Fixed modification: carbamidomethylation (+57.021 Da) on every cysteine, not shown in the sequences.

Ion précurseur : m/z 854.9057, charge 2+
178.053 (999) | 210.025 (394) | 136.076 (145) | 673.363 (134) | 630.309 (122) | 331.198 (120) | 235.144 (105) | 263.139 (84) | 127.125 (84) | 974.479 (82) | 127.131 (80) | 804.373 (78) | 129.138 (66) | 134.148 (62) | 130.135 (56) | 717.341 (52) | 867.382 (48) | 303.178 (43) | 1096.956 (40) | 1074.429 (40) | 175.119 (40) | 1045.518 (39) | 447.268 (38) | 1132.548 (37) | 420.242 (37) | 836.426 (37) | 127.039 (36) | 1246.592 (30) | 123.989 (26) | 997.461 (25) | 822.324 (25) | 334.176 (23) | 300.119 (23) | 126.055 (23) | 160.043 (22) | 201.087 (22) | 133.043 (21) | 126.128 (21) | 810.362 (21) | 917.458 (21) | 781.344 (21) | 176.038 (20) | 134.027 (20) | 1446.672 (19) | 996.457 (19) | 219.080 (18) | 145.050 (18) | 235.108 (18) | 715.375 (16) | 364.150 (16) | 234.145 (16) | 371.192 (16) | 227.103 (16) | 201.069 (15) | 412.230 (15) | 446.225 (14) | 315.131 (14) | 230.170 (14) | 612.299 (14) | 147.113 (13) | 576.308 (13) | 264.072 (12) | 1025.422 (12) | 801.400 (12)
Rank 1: VYAENSAGLSSPSDPSK
Estimated confidence: confident
Elemental formula: C72H113N19O29; Theoretical neutral mass: 1707.7952 Da; Precursor mass error: +1.0 ppm; Bond coverage: 14 of 16; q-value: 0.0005; From protein: Titin (Ttn, A2ASS6); Location: 29620-29636; Organism: Mus musculus; Measured neutral mass: 1707.797 Da
Peak annotations: {"imm. Y": 136.076, "y6": 630.309, "y3": 331.198, "a2": 235.144, "b2": 263.139, "y10": 974.479, "y8": 804.373, "y7": 717.341, "y11": 1045.518, "y12": 1132.548, "y13": 1246.592, "b3": 334.176, "int(PSD)": 300.119, "y9": 917.458, "y15": 1446.672, "int(YAE)": 364.150, "y2": 234.145, "y4": 446.225, "int(AEN)": 315.131, "y6-H2O": 612.299, "y1": 147.113}

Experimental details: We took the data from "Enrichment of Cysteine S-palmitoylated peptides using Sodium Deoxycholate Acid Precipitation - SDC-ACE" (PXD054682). Organisms in this study: Acyrthosiphon pisum and Mus musculus. Recorded for this sample: material: tissue membrane protein fraction (pooled TMT mix of six tissues); tmt channels: kidney, heart, brain, liver, brown adipose tissue, white adipose tissue (2 replicates each), tissue mixture; extract: SDC-ACE enriched de-palmitoylated peptides; method: TMTpro labelling, high pH RP fractionation, Orbitrap Exploris 480, HCD; fraction: high pH fraction 03. The digesting enzyme was trypsin. Fragmented using HCD.